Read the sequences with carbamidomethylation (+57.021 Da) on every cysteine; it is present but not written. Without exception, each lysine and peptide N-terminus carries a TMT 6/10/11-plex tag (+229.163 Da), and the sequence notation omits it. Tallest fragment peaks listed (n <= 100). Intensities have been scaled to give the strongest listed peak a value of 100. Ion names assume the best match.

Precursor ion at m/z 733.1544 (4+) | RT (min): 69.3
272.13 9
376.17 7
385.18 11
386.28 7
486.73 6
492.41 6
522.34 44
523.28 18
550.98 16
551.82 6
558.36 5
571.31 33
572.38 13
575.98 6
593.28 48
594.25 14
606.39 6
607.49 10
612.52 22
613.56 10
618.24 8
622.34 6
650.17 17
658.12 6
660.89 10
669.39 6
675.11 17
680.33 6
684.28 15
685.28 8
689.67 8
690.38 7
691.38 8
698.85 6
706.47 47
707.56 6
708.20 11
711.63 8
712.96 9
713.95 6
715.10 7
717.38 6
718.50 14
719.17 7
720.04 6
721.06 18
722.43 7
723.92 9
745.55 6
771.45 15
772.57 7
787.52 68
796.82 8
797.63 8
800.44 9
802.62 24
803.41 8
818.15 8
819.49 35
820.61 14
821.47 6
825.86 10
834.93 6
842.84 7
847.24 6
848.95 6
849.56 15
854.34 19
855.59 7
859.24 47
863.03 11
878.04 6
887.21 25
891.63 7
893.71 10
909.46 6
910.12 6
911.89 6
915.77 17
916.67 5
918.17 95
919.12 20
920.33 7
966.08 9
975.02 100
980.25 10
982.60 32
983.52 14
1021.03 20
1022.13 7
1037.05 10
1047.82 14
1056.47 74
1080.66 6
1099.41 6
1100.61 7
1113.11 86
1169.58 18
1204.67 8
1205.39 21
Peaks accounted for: 272.13 y(2) | 385.18 y(3) | 522.34 y(4) | 593.28 y(5) | 706.47 y(6) | 819.49 y(7) | 982.60 y(8) | 612.52 y(10)²⁺ | 669.39 y(11)²⁺ | 802.62 y(13)²⁺ | 859.24 y(14)²⁺ | 915.77 y(15)²⁺ | 691.38 y(17)³⁺ | 787.52 y(20)³⁺ | 571.31 b(3) | 771.45 b(5) | 1100.61 b(8) | 918.17 b(14)²⁺ | 1056.47 b(16)²⁺ | 1169.58 b(18)²⁺ | 1204.67 b(19)²⁺ | 523.28 y(4) isotope | 572.38 b(3) isotope | 594.25 y(5) isotope | 707.56 y(6) isotope | 772.57 b(5) isotope | 820.61 y(7) isotope | 983.52 y(8) isotope
Potential peptides:
#1 LLDLSSNQLIDENQLYLIAHLPR with a sodium ion in place of a proton (+21.982 Da) (unlocalised)	90%
Source protein: Tubulin-specific chaperone E (TBCE, Q15813)
Location: 256-278

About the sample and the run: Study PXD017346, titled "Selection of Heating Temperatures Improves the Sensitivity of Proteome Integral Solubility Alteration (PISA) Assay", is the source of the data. Source organism: Homo sapiens. Sample conditions: material: cell line lysate. Proteolytic enzyme: trypsin. These are CID spectra acquired on Orbitrap Fusion. Fragments were measured at unit resolution, so match them within 0.5 m/z.